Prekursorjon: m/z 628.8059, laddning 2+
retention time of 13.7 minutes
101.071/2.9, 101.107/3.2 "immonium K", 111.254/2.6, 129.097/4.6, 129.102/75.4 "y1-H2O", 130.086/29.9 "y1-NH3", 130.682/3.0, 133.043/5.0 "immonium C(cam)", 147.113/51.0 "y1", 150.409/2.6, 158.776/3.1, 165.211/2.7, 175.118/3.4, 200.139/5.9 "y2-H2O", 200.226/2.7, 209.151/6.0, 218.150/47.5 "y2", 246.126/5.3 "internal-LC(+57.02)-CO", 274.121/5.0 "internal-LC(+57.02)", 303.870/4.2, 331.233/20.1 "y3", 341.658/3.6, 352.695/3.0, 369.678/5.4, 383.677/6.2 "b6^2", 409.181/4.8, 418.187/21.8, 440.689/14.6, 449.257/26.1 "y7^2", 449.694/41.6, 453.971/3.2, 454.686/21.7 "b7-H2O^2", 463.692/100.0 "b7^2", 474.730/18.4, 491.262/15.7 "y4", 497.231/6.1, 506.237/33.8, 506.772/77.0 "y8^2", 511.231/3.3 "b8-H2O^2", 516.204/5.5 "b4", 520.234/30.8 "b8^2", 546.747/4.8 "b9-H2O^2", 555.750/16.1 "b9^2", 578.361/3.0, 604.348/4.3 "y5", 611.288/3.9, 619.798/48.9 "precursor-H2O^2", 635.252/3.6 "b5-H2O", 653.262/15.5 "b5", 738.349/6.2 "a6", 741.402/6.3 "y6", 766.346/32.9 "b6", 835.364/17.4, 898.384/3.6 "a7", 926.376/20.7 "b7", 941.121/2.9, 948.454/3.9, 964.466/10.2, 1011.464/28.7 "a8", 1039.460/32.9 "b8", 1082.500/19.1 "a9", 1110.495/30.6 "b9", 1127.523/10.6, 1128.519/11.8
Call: EDDRHLC(+57.02)LAK (confident)
Modified residues: carbamidomethylation on C7; Chemical formula: C51H85N17O18S; Backbone bonds with an ion: 8 of 9; Neutral mass: 1255.597 Da

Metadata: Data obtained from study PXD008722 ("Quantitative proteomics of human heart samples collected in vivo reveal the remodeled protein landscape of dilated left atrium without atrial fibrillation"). Source organism: Homo sapiens. The sample: material: right atrium biopsy; clinical group: mitral valve regurgitation; fraction: 1. Digestion of the proteins employed trypsin. How were the spectra acquired? On Q Exactive, using HCD.